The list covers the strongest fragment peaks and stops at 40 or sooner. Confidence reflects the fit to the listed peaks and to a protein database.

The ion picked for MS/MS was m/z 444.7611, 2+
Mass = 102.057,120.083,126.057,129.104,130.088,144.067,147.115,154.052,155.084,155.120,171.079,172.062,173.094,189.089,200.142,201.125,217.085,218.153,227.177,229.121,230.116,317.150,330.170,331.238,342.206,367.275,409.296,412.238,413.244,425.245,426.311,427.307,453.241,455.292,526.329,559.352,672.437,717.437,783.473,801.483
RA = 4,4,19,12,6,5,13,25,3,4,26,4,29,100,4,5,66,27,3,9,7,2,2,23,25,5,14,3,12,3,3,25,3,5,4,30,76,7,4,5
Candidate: SELDILAK (confidence 99%)
Mods: none; Formula: C39H69N9O14; Calculated monoisotopic mass: 887.4964 Da; Precursor mass error: +12.6 ppm; Matched intensity: 70%; Bond coverage: 6 of 7; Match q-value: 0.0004; Precursor neutral mass: 887.508 Da; Stretches of unproven order: D4-I5
Ion assignments: y1 147.115 | y2 218.153 | y3 331.238 | y5 559.352 | y6 672.437 | y7 801.483 | b2 217.085 | b3 330.170 | y1-H2O 129.104 | y1-NH3 130.088 | y2-H2O 200.142 | y2-NH3 201.125 | y4-H2O 426.311 | y7-H2O 783.473 | a2 189.089 | internal-IL 227.177 | internal-LD 229.121 | internal-LDI 342.206 | internal-DILA 413.244 | internal-LDIL 455.292 | Imm-E 102.057

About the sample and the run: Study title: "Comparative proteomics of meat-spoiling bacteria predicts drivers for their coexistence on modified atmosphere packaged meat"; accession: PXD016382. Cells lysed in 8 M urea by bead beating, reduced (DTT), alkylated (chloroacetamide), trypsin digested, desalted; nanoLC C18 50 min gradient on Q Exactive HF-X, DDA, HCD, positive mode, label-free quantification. Digestion protease: trypsin. These are HCD spectra acquired on Q Exactive HF-X.